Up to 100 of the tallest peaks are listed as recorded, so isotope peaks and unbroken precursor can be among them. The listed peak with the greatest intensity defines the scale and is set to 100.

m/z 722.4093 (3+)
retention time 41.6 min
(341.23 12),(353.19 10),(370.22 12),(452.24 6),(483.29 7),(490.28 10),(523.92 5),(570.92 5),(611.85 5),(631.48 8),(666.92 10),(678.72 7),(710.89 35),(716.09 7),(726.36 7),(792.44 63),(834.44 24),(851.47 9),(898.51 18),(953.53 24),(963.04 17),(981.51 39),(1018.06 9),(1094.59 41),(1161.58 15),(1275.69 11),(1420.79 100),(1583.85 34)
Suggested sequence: LQQLVYPTKLFYTFYLK (near certain, 99%)
Modifications: none
Formula: C109H161N21O25
Calculated mass: 2164.1972 Da
Explained intensity: 75%
Bond coverage: 9 of 16
Residues the ladder does not order: L1-Q3, P7-T8, Y12-Y15, L16-K17
Fragment ions:
| m/z | ion |
|---|---|
| 353.19 | b3-NH3 |
| 483.29 | b4 |
| 611.85 | y9++ |
| 710.89 | y11++ |
| 792.44 | y12++ |
| 834.44 | y6 |
| 898.51 | y14++ |
| 953.53 | b15++ |
| 981.51 | y7 |
| 1018.06 | y16-NH3++ |
| 1094.59 | y8 |
| 1420.79 | y11 |
| 1583.85 | y12 |

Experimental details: The sample comes from Arabidopsis thaliana. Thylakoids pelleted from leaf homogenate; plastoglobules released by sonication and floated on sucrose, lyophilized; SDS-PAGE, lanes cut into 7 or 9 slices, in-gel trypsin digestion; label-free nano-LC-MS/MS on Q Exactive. The sample: strain: Col-0; time: 2.5 weeks growth; medium: soil, 16 hour photoperiod. The protein sample was treated with trypsin for digestion. The data come from Q Exactive.